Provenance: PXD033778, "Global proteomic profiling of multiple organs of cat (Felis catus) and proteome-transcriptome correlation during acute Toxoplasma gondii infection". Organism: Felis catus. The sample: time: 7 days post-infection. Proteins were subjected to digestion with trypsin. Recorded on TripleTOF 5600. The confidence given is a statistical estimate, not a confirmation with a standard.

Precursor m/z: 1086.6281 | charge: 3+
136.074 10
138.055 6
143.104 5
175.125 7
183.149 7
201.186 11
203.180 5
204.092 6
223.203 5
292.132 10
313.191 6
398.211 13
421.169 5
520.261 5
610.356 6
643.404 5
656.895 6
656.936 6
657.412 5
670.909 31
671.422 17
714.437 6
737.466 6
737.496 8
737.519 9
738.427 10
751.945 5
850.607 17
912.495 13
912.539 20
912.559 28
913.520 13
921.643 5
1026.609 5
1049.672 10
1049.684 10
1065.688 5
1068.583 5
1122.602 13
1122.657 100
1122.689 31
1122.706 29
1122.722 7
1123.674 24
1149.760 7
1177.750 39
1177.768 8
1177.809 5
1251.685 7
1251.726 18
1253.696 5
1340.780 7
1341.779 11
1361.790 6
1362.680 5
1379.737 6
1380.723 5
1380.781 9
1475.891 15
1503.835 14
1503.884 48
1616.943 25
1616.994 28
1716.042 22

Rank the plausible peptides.
[+304.2054]-K[+304.2054]LAQQYYLVYQEPIPTAQLVQR [0.99]

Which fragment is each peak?
714.437	y(6)+
912.539	y(8)+ +PT
1122.657	y(10)+ +PI
1251.685	y(11)+ +E
1379.737	y(12)+ +Q
737.519	b(1)+ +[+304.2054]-K[+304.2054]
850.607	b(2)+ +L
921.643	b(3)+ +A
1049.684	b(4)+ +Q
1177.750	b(5)+ +Q
670.909	b(6)++ +Y
1503.884	b(7)+ +Y
1616.943	b(8)+ +L
1716.042	b(9)+ +V
1068.583	b(12)++ +YQE
1149.760	a(5)+
1475.891	a(7)+
421.169	int YQE
610.356	int PTAQLV
136.074	imm(Y)

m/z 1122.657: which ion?
m/z 1122.657 is y(10)+: the last 10 residues (PIPTAQLVQR), charge 1+.

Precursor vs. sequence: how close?
The mass error is +5.9 ppm, as the calculated m/z is 1086.6217.

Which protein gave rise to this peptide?
Proteasome subunit alpha type (PSMA2, A0ABI7XCI5), residues 92 to 113.